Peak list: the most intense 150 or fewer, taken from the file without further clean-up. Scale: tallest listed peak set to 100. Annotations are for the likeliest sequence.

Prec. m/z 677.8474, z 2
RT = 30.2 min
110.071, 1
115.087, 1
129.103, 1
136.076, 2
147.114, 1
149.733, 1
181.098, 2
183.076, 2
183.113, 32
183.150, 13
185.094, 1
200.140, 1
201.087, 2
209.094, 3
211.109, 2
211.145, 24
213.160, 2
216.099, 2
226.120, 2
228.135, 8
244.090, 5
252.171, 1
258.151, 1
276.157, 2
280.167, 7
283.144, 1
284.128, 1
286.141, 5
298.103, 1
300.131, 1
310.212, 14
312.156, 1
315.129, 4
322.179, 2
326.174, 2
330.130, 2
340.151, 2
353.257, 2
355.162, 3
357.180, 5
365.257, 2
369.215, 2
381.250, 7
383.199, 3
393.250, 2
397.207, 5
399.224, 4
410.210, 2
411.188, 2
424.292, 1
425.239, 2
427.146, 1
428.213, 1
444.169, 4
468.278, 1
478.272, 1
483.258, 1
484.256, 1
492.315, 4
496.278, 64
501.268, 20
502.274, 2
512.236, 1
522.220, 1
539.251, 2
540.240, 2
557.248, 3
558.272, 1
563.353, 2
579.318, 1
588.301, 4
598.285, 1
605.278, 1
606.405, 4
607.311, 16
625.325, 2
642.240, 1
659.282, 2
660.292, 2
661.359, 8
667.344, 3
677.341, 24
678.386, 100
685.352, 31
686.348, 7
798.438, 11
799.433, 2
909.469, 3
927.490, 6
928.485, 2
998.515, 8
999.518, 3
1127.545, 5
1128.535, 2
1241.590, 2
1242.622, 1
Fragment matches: 147.114 (y1), 276.157 (y2), 501.268 (y4), 588.301 (y5), 685.352 (y6), 798.438 (y7), 927.490 (y8), 998.515 (y9), 1127.545 (y10), 1241.590 (y11), 228.135 (b2), 357.180 (b3), 428.213 (b4), 557.248 (b5), 129.103 (y1-H2O), 483.258 (y4-H2O), 667.344 (y6-H2O), 909.469 (y8-H2O), 211.109 (b2-NH3), 340.151 (b3-NH3), 410.210 (b4-H2O), 411.188 (b4-NH3), 539.251 (b5-H2O), 540.240 (b5-NH3), 200.140 (a2), 315.129 (internal-NEA), 330.130 (internal-EAE), 355.162 (internal-PQE), 502.274 (y4 iso1), 928.485 (y8 iso1), 999.518 (y9 iso1)
Sequence: INEAELPSPQEK (confidence 0.99)
Mods: none
Chemical formula: C58H95N15O22
Theoretical neutral mass: 1353.6776 Da
Mass error: +1.9 ppm
Bond coverage: 10 of 11
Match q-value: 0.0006
Neutral mass: 1353.680 Da
Order taken from the database: P9-Q10

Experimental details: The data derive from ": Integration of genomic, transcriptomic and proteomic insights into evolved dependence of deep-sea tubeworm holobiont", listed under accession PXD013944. Trophosome proteins extracted, separated by SDS-PAGE, in-gel trypsin digested; LC-MS/MS on LTQ Orbitrap; Mascot search against host and symbiont databases, emPAI quantitation. Sample conditions: organism: Paraescarpia echinospica with endosymbiont; material: trophosome; setting: deep-sea cold seep. Proteins were proteolysed with trypsin. Instrument: LTQ Orbitrap.